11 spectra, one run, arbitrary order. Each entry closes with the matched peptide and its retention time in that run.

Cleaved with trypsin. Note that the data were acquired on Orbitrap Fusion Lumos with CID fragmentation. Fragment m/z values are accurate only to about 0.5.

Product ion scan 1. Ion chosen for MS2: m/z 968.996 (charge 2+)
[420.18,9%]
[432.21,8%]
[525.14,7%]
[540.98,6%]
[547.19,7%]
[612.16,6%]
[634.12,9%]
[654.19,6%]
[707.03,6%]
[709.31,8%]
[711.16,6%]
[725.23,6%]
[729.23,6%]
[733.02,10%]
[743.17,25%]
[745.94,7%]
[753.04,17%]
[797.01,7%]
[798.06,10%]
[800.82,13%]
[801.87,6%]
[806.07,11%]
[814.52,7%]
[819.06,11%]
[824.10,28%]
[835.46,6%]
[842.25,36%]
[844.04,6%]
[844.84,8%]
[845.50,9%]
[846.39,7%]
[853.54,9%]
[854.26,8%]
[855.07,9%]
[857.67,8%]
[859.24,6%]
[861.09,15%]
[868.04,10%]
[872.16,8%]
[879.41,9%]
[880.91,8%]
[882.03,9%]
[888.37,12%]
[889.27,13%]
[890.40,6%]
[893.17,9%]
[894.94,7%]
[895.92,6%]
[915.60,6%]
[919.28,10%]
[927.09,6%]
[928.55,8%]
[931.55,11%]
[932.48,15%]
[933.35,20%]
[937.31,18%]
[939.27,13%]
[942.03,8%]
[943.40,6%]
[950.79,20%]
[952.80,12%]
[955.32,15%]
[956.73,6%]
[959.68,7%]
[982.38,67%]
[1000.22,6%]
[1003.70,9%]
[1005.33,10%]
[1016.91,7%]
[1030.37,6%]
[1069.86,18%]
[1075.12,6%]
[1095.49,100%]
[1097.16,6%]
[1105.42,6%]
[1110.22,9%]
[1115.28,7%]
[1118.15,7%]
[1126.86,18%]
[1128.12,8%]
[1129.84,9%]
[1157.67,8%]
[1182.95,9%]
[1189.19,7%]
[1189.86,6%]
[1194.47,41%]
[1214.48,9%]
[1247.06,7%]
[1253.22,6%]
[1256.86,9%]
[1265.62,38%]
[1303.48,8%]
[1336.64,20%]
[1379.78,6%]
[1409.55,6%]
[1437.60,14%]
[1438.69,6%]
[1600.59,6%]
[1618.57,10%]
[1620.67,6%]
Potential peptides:
* ALDSITAAVINDDFATTAK: 99%
What each peak is: y10 at 1095.49, y9 at 982.38, y11 at 1194.47, y12 at 1265.62, b9 at 842.25, b8 at 743.17, y18 2+ at 933.35, y13 at 1336.64, b10-H2O at 937.31, y7 at 753.04, b10 at 955.32, y14 at 1437.60, y8 or y17-H2O 2+ at 868.04, b16 at 1618.57, y4 at 420.18, b7-H2O at 654.19, b8-H2O at 725.23, y16-NH3 at 1620.67, y14 isotope at 1438.69, b16-H2O at 1600.59
Elution time: 100.8 minutes

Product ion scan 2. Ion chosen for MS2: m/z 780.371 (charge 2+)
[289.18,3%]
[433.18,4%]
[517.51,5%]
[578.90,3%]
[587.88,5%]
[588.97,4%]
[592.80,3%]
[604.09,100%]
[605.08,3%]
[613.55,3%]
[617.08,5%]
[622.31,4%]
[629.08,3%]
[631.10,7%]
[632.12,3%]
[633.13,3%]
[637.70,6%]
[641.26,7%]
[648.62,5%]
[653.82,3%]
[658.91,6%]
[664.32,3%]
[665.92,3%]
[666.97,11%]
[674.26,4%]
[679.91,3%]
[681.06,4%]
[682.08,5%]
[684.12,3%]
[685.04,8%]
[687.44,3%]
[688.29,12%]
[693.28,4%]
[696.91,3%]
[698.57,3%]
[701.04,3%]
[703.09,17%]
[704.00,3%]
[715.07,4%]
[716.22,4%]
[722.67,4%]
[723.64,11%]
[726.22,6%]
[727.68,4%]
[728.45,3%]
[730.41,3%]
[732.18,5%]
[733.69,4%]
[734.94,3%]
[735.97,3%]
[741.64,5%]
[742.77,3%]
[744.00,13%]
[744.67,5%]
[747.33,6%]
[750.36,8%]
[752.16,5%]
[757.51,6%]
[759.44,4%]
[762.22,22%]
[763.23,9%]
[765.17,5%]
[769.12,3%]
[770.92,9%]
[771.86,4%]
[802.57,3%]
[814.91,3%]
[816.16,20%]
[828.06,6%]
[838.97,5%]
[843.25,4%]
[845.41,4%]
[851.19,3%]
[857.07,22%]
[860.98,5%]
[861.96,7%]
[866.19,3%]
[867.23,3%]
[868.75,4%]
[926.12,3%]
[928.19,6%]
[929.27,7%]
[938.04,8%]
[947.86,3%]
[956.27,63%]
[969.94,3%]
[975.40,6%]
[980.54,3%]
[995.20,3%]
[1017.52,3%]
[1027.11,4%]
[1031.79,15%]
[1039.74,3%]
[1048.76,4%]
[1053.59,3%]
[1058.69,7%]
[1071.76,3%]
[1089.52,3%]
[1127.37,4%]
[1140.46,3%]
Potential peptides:
* C(nem)SWEILVPSMNR: 99%
What each peak is: y5 at 604.09, b7 at 956.27, b6 at 857.07, y7 at 816.16, y6 at 703.09, b5 at 744.00, precursor-H2O 2+ at 770.92, b7-H2O at 938.04, y8 at 929.27, b4 at 631.10, y5 isotope at 605.08, b9 at 1140.46, b4 isotope at 632.12, y6 isotope at 704.00
Elution time: 107.9 minutes

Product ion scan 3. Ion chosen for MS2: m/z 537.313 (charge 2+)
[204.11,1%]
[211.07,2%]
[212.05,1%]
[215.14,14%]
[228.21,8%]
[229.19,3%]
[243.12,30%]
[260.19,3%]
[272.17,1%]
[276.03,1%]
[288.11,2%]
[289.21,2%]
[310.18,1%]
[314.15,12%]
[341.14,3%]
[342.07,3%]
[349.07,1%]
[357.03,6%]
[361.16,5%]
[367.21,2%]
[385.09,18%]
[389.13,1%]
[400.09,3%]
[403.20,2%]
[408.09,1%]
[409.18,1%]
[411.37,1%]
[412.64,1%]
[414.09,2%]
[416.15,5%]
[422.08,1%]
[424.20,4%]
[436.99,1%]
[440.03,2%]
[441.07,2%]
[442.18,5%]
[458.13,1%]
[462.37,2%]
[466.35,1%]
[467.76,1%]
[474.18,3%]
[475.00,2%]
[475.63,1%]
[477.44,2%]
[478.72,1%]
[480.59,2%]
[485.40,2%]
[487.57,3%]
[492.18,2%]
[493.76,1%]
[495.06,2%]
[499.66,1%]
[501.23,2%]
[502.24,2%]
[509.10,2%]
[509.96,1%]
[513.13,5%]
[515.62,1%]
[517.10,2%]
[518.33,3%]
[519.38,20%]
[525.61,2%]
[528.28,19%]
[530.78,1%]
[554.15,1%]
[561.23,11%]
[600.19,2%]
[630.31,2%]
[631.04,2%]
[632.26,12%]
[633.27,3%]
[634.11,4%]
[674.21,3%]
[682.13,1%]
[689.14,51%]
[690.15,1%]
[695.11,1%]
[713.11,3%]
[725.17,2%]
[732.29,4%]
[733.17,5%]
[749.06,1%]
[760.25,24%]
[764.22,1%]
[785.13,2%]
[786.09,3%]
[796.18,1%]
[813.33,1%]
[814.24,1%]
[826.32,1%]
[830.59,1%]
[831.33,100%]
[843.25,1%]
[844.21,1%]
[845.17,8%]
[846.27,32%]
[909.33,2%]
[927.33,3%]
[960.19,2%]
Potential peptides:
* LEAAGASITLK: 99%
What each peak is: y9 at 831.33, y7 at 689.14, b2 at 243.12, y8 at 760.25, precursor-H2O 2+ at 528.28, b4 at 385.09, a2 at 215.14, b3 at 314.15, y6 at 632.26, y5 at 561.23, a4 at 357.03, y9 2+ at 416.15, b6 at 513.13, b5 at 442.18, y3 at 361.16, b5-H2O at 424.20, y6 isotope at 633.27, b10 at 927.33, y4 at 474.18, y2 at 260.19, b4-H2O at 367.21, b7 at 600.19, a5 at 414.09, y7 isotope at 690.15
Elution time: 37.0 minutes

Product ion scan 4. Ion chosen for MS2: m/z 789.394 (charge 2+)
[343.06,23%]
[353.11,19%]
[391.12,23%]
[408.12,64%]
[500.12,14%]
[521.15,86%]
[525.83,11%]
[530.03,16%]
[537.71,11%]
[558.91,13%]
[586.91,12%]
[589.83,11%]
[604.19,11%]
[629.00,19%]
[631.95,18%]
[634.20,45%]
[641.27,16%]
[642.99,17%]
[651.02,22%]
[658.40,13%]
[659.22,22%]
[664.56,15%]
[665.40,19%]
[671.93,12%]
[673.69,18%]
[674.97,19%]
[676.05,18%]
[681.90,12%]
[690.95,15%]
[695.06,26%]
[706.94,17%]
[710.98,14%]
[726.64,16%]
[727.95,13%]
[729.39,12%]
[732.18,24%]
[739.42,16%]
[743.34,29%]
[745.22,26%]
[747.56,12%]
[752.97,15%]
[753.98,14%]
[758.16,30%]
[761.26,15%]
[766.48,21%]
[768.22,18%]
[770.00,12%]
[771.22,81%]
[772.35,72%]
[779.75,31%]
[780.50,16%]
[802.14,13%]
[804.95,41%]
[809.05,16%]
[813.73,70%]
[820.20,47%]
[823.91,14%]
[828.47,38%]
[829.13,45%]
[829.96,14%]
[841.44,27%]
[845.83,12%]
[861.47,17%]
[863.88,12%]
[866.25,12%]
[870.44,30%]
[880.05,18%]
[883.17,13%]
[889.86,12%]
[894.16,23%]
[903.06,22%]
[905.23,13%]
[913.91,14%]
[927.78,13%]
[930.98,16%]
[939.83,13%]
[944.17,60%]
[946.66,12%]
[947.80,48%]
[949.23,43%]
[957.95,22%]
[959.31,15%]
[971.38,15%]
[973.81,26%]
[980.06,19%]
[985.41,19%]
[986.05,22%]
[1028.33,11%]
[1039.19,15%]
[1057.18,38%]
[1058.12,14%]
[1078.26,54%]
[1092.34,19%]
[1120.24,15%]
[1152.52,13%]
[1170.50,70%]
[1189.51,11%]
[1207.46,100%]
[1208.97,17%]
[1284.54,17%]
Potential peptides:
* VDGVEEEWLINFK: 99%
What each peak is: y9 at 1207.46, y4 at 521.15, b10 at 1170.50, y3 at 408.12, b8 at 944.17, y8 at 1078.26, y6 at 820.20, y5 at 634.20, y7 at 949.23, b9 at 1057.18, b7 at 758.16, a4 at 343.06, b4-H2O at 353.11, b6 at 629.00, b11 at 1284.54, precursor-H2O 2+ at 780.50, b9 isotope at 1058.12, b5 at 500.12
Elution time: 100.3 minutes

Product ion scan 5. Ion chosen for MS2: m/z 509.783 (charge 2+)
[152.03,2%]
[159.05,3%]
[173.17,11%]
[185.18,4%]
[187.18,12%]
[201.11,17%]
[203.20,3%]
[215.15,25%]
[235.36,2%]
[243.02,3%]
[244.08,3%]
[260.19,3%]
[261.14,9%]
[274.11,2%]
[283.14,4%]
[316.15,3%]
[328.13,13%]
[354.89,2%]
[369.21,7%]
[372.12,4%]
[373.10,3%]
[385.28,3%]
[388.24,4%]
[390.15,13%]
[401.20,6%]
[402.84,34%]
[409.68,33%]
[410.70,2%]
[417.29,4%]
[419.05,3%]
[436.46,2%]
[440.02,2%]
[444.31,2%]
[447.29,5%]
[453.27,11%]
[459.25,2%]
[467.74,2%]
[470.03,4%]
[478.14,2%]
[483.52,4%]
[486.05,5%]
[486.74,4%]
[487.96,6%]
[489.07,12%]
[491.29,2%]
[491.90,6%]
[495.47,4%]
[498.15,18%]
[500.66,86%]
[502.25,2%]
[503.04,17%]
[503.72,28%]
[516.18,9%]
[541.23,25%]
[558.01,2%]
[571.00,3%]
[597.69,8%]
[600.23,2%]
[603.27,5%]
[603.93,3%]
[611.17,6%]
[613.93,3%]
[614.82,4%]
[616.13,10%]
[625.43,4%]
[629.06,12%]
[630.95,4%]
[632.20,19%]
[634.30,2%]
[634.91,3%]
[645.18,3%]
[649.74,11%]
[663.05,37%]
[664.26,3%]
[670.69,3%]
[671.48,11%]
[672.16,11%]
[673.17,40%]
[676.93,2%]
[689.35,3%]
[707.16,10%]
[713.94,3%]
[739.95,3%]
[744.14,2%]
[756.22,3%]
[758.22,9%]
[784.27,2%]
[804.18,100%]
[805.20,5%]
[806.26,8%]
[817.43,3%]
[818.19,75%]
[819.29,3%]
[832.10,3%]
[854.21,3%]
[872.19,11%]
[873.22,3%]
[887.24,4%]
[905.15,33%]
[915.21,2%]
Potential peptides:
* LTMGIIENK: 99%
What each peak is: y7 at 804.18, precursor-H2O 2+ at 500.66, y6 at 673.17, b4 or y7 2+ at 402.84, y8 at 905.15, b2 at 215.15, b5-H2O at 498.15, y4 at 503.04, y3 at 390.15, b3-H2O or y6-H2O 2+ at 328.13, b6 at 629.06, y8 2+ at 453.27, b8 at 872.19, y5 at 616.13, b7 at 758.22, b5 at 516.18, y2 at 261.14, b6-H2O at 611.17, y7 isotope at 805.20, y4-NH3 at 486.05, y8-H2O at 887.24, b8 isotope at 873.22, b8-H2O at 854.21
Elution time: 39.3 minutes

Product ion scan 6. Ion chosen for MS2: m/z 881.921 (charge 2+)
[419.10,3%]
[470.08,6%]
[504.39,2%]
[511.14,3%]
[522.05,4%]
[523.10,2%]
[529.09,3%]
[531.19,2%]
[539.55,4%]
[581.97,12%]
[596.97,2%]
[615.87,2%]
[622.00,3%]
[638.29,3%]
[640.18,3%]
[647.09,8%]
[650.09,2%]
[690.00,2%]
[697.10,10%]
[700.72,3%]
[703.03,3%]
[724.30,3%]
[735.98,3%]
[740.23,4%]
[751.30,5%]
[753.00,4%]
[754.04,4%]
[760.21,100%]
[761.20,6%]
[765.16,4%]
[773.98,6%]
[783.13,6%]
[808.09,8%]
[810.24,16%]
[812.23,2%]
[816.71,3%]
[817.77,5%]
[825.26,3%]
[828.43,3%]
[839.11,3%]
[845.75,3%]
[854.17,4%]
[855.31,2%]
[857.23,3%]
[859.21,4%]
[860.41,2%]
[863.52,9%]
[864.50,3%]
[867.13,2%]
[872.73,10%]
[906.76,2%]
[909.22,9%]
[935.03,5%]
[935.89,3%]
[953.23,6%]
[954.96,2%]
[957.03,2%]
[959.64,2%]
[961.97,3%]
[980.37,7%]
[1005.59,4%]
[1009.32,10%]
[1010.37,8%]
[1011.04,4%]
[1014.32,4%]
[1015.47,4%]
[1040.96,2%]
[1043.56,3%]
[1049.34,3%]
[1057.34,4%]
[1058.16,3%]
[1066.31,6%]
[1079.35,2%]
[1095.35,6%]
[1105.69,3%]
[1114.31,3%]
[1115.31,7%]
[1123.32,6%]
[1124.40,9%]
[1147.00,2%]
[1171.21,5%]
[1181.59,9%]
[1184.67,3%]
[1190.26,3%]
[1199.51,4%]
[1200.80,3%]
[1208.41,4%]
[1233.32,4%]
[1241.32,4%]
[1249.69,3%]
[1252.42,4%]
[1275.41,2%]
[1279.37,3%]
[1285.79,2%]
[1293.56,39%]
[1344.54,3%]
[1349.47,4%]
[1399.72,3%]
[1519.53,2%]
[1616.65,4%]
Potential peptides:
* GGEPEPTDAVLDYMLR: 99%
What each peak is: y13 2+ at 760.21, y11 at 1293.56, y6 at 810.24, y4 at 581.97, precursor-H2O 2+ at 872.73, y5 at 697.10, y7 at 909.22, y8 at 980.37, b8 at 783.13, b5 at 470.08, b10 at 953.23, b11 at 1066.31, y9 at 1095.35, b8-H2O at 765.16, b9 at 854.17, y3 at 419.10, b13 at 1344.54, a7 at 640.18, b7-H2O at 650.09, y13 at 1519.53, b9 isotope at 855.31
Elution time: 102.9 minutes

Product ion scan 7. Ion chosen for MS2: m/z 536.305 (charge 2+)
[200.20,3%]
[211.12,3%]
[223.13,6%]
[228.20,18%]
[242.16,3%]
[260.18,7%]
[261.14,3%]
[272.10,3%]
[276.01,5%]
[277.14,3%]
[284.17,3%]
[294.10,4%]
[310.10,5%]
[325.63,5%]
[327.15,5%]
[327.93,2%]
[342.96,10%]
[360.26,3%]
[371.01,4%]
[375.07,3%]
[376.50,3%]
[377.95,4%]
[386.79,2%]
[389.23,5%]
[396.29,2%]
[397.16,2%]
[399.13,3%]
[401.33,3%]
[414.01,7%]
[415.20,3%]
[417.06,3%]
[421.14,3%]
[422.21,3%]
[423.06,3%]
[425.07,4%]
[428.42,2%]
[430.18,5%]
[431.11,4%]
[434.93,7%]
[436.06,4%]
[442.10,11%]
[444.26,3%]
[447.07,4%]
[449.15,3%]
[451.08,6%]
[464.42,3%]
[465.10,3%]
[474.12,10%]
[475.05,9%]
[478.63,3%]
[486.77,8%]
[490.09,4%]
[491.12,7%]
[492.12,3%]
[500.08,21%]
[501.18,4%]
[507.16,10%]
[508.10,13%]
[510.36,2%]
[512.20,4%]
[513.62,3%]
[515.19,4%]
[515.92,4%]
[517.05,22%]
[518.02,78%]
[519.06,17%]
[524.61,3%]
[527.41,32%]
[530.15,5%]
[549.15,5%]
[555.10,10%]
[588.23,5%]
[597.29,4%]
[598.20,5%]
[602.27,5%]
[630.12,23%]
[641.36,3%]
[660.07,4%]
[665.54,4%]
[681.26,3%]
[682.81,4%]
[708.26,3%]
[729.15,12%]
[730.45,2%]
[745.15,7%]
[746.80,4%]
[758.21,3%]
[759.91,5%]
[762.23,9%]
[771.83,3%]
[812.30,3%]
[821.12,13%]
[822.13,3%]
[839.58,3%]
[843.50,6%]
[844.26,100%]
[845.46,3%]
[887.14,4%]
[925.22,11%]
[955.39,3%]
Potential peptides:
* VQDVIGAELK: 99%
What each peak is: y8 at 844.26, precursor-H2O 2+ at 527.41, y6 at 630.12, y5 at 517.05, y5-NH3 at 500.08, b2 at 228.20, y7 at 729.15, b4 at 442.10, b9 at 925.22, b3 at 342.96, b5 at 555.10, y9 2+ at 486.77, b4-NH3 at 425.07, y5-NH3 isotope at 501.18, b8 at 812.30
Elution time: 37.0 minutes

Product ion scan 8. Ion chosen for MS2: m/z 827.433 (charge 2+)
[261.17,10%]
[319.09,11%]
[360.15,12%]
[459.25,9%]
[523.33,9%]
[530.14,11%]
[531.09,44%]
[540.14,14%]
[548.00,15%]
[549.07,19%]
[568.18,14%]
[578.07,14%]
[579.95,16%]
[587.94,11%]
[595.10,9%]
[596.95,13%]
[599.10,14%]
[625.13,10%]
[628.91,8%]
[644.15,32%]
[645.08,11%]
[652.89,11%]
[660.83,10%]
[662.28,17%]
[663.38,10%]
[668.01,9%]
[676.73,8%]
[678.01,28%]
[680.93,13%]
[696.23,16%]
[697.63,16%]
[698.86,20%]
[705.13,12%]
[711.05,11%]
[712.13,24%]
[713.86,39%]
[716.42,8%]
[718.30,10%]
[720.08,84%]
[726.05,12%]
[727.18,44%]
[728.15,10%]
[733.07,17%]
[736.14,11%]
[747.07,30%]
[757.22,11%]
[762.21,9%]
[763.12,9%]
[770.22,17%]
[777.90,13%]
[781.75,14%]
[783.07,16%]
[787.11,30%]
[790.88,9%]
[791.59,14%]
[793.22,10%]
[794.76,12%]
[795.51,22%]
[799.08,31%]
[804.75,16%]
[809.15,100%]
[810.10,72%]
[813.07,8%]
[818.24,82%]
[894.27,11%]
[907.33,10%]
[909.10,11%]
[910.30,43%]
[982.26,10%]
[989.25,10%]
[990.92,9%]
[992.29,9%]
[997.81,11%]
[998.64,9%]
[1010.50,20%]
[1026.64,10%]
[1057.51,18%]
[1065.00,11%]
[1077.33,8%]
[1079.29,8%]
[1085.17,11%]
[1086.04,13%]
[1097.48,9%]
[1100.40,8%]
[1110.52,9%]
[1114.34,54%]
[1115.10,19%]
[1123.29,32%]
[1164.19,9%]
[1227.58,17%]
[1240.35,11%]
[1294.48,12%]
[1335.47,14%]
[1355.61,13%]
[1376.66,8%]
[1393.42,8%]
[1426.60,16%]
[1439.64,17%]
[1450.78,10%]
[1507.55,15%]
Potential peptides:
* QVAQLGFYSNSVVNK: 99%
What each peak is: precursor-H2O 2+ at 818.24, y10 at 1114.34, y8 at 910.30, y13 2+ at 713.86, y7 at 747.07, y9 at 1057.51, y11 at 1227.58, y13 at 1426.60, b14 at 1507.55, b5 at 540.14, y12 at 1355.61, y3 at 360.15, b12 at 1294.48, y2 at 261.17, b8 at 907.33, y4 at 459.25, b13 at 1393.42
Elution time: 56.4 minutes

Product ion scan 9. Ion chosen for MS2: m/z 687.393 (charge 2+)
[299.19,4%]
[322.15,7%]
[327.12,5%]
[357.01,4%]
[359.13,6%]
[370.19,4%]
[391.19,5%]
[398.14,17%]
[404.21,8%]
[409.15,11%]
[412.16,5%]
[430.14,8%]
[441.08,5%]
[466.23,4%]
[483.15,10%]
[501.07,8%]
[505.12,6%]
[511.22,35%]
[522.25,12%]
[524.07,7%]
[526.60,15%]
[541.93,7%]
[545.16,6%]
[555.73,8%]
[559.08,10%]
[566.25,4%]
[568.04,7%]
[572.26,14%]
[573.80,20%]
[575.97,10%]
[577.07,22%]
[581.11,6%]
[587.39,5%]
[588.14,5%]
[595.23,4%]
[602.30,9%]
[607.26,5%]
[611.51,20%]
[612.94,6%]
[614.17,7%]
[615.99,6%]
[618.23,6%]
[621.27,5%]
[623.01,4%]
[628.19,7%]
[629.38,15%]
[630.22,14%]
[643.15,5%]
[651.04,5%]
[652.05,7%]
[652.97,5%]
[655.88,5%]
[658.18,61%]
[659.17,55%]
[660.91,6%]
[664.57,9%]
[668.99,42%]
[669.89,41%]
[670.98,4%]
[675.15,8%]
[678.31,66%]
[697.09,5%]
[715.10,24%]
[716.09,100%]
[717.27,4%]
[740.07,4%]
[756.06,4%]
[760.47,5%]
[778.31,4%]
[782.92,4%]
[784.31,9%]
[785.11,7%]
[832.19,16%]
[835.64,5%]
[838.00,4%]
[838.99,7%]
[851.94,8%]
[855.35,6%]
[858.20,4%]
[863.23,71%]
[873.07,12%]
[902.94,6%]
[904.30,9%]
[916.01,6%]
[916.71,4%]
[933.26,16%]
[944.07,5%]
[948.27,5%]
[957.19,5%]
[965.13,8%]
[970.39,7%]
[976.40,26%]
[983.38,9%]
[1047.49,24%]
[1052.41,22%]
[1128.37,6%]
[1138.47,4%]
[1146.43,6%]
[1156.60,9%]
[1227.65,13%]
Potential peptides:
* AGVVAIFGPGTSVAK: 99%
What each peak is: y8 at 716.09, y9 at 863.23, precursor-H2O 2+ at 678.31, b7 at 658.18, y7 at 659.17, b6 at 511.22, y10 at 976.40, y11 at 1047.49, b8 at 715.10, y12 2+ at 573.80, b5 at 398.14, b14 or y13-H2O at 1227.65, a6 at 483.15, a9 at 784.31, b13 at 1156.60, y4 at 404.21, b11 at 970.39, y6-NH3 at 545.16, y5 at 505.12, y12 at 1146.43, b4 at 327.12, y8 isotope at 717.27, b13-H2O at 1138.47
Elution time: 67.3 minutes

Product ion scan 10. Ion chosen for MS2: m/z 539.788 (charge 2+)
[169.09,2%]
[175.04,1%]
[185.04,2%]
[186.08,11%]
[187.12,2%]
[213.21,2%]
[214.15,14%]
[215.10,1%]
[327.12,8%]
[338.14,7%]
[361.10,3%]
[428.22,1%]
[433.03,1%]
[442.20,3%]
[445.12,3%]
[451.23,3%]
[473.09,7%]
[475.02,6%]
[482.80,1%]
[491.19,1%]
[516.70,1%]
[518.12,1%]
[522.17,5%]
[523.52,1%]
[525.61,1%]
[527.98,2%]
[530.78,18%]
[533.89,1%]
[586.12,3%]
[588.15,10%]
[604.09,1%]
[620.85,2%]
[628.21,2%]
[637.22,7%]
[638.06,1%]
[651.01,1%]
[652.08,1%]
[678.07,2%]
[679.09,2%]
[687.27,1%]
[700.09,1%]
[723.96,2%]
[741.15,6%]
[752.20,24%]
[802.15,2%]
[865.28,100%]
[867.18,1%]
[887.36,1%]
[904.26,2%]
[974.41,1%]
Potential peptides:
* NVIDWLYR: 99%
What each peak is: y6 at 865.28, y5 at 752.20, precursor-H2O 2+ at 530.78, b2 at 214.15, a2 at 186.08, b3 at 327.12, y2 at 338.14, y4 at 637.22, b6 at 741.15, y3 at 451.23, b4 at 442.20, b5 at 628.21, b7 at 904.26, y4 isotope at 638.06
Elution time: 81.1 minutes

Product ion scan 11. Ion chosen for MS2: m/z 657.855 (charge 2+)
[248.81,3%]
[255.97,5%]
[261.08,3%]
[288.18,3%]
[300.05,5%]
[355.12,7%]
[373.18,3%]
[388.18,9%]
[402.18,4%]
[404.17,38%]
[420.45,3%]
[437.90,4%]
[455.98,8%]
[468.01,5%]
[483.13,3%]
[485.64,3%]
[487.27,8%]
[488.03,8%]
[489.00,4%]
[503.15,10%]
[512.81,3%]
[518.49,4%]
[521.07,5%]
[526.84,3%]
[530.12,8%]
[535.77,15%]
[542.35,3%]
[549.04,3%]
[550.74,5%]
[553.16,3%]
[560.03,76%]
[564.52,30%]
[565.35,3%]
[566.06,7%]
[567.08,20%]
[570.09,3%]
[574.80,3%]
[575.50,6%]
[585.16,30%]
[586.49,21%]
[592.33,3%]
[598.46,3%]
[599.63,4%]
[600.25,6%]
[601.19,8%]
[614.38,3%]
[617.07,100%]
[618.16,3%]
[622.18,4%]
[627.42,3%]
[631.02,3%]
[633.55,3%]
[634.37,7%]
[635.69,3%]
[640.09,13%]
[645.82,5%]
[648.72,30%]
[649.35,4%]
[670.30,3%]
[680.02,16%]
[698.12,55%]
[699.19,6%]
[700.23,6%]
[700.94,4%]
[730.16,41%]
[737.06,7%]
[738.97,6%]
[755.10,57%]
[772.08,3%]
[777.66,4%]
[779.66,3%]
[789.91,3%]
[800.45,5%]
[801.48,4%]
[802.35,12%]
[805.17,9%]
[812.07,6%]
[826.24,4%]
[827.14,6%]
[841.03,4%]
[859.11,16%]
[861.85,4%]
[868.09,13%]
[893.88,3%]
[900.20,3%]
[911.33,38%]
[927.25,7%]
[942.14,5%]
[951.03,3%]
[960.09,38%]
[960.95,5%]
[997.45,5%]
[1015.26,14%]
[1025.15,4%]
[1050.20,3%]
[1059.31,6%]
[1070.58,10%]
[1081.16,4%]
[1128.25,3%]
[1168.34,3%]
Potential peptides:
* AAIVTEIGGVNDR: 99%
What each peak is: y6 at 617.07, y5 at 560.03, b8 at 755.10, b7 at 698.12, y7 at 730.16, y3 at 404.17, b10 at 911.33, y9 at 960.09, b6 at 585.16, precursor-H2O 2+ at 648.72, y11 2+ at 586.49, b6-H2O at 567.08, y8 at 859.11, b7-H2O at 680.02, y4 at 503.15, b5 at 455.98, b4 at 355.12, y10 at 1059.31, b7 isotope at 699.19, b3 at 255.97, y9 isotope at 960.95, y6 isotope at 618.16
Elution time: 41.5 minutes